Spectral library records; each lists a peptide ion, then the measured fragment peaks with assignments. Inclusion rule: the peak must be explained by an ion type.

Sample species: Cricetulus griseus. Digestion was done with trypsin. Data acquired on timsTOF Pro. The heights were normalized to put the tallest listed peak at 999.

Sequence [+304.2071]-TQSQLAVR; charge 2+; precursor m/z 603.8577
175.12 [172] (y1),
257.16 [999] (y2-NH3),
345.23 [30] (y3),
406.26 [34] (b1),
534.32 [67] (b2),
586.37 [40] (y5),
621.36 [54] (b3),
673.40 [58] (y6),
721.41 [26] (a4),
731.40 [50] (b4-H2O),
749.41 [129] (b4),
801.45 [57] (y7),
862.49 [29] (b5),
933.53 [71] (b6),
1206.71 [418] (prec)
Estimated probability: 99%